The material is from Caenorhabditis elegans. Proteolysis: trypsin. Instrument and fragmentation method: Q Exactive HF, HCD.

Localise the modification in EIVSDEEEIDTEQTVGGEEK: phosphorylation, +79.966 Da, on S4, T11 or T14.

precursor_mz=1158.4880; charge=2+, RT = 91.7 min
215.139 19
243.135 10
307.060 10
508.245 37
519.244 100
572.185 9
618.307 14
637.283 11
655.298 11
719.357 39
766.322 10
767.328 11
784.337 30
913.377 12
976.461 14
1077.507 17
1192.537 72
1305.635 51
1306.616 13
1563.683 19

Ion(s) y10 at 1077.507, y11 at 1192.537 and y12 at 1305.635: match for S4, no match for T11. Looking at y7 at 719.357, y11 at 1192.537 and y12 at 1305.635, the match is with S4, not with T14. So it is S4: EIVS[Phospho]DEEEIDTEQTVGGEEK.

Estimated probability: 99%
Annotation:
215.139: a2
243.135: b2
519.244: y5
618.307: y6
655.298: b6-98
719.357: y7
784.337: b7-98
913.377: b8-98
976.461: y9
1077.507: y10
1192.537: y11
1305.635: y12